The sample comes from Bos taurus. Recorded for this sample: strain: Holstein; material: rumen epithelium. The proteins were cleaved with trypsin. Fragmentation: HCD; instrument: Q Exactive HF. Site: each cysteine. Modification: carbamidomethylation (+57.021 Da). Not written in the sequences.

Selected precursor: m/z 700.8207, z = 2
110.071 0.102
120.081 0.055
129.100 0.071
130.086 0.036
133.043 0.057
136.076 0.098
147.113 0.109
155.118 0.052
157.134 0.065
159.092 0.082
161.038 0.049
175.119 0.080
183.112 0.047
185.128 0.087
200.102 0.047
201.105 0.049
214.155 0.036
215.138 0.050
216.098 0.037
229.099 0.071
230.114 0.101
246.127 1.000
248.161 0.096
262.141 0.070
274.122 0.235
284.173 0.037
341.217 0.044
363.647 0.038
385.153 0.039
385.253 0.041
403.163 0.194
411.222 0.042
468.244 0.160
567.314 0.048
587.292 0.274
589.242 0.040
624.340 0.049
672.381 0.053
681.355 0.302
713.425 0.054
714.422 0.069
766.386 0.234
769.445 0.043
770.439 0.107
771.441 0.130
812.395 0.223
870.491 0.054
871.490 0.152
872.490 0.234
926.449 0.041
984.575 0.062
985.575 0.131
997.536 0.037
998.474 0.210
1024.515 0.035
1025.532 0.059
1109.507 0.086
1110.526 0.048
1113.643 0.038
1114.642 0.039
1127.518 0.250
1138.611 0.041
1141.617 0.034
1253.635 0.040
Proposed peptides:
1) CIEWMGGVGYTK: 99%
Calculated mass: 1399.6264 Da; Precursor error: +0.3 ppm; Intensity explained: 52%; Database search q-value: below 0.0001; Protein match: Short/branched chain specific acyl-CoA dehydrogenase, mitochondrial (ACADSB, Q5EAD4); Observed mass: 1399.627 Da; Order not fixed by the main ion series: C1-I2
Peak identities: 129.100 y1-H2O | 130.086 y1-NH3 | 133.043 a1 | 136.076 imm. Y | 147.113 y1 | 159.092 imm. W | 246.127 a2 | 248.161 y2 | 274.122 b2 | 385.153 b3-H2O | 403.163 b3 | 411.222 y3 | 468.244 y4 | 567.314 y5 | 589.242 b4 | 624.340 y6 | 681.355 y7 | 812.395 y8 | 998.474 y9 | 1109.507 y10-H2O | 1127.518 y10